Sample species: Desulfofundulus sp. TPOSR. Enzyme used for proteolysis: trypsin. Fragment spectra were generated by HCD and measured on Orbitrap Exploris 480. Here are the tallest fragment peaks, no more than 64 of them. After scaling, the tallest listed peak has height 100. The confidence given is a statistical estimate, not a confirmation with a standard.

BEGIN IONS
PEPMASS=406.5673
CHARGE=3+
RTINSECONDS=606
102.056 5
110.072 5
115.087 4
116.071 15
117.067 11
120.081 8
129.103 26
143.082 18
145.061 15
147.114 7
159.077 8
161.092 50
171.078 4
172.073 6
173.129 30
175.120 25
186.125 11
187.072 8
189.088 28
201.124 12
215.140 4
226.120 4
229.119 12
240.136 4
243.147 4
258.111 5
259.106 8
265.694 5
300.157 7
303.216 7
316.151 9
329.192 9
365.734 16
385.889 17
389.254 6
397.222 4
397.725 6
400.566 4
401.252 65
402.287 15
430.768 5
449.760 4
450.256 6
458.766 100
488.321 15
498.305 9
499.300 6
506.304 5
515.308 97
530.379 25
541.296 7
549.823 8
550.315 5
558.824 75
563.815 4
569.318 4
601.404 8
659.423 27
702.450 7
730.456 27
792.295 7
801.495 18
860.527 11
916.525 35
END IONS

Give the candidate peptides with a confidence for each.
TSLDAAEKVKR (prob. 99%)

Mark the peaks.
- imm E, 102.056
- internal-AA-28, 115.087
- internal-AA, 143.082
- internal-DA-28, 159.077
- a2, 161.092
- b2-18, 171.078
- internal-SL-28, 173.129
- y1, 175.120
- internal-DA, 187.072
- b2, 189.088
- internal-SL, 201.124
- internal-LD, 229.119
- internal-DAA, 258.111
- y4^2+, 265.694
- internal-LDA, 300.157
- y2, 303.216
- internal-SLD, 316.151
- y6^2+, 365.734
- parent-18^3+, 400.566
- y7^2+, 401.252
- y3, 402.287
- y8-18^2+, 449.760
- y8-17^2+, 450.256
- y8^2+, 458.766
- y9-18^2+, 506.304
- y9^2+, 515.308
- y4, 530.379
- y10-18^2+, 549.823
- y10-17^2+, 550.315
- y10^2+, 558.824
- y5, 659.423
- y6, 730.456
- y7, 801.495
- y8, 916.525

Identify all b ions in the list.
b2.